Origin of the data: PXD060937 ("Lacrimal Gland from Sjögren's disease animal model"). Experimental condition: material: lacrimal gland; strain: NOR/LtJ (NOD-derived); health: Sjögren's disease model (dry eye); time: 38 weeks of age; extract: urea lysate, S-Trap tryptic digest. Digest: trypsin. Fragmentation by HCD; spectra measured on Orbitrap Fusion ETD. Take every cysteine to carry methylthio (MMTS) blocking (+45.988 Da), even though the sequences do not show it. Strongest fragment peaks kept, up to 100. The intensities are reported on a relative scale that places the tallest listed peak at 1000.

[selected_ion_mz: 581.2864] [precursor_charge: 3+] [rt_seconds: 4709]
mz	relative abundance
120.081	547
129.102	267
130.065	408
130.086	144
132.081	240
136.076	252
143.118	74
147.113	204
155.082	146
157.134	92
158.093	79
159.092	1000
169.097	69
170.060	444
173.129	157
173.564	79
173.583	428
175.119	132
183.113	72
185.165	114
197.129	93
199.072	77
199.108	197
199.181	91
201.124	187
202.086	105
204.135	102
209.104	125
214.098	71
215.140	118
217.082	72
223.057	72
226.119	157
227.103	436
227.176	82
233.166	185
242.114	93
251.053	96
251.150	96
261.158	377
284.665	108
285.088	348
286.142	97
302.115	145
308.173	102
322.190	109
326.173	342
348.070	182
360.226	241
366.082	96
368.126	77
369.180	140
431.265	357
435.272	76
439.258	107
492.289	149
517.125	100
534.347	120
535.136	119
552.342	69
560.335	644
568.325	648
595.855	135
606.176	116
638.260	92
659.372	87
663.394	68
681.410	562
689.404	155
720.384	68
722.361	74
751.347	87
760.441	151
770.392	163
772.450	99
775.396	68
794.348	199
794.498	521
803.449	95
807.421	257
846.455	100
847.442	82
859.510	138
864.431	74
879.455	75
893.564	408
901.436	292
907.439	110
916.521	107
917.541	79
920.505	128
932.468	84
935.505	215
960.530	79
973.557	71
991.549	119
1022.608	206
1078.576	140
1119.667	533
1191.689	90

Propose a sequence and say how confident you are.
WDTCAPEVILHAVGGK
Estimated confidence: 99%

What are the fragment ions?
y1-H2O+ at 129.102, y1-NH3+ at 130.086, y1+ at 147.113, W immonium at 159.092, y2+ at 204.135, y3+ at 261.158, y6++ at 284.665, b2+ at 302.115, internal-HAV at 308.173, internal-LHA at 322.190, internal-PEV at 326.173, internal-DTC-H2O at 348.070, y4+ at 360.226, internal-DTC at 366.082, y5+ at 431.265, internal-ILHA at 435.272, internal-PEVI at 439.258, internal-PEVIL at 552.342, y11++ at 560.335, y6+ at 568.325, y12++ at 595.855, y7+ at 681.410, internal-PEVILH at 689.404, y8+ at 794.498, y9+ at 893.564, y10+ at 1022.608, y11+ at 1119.667

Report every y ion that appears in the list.
y1, y2, y3, y4, y5, y6, y7, y8, y9, y10, y11 and y12.

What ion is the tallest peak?
m/z 159.092 is due to W immonium, that is, the immonium ion of tryptophan.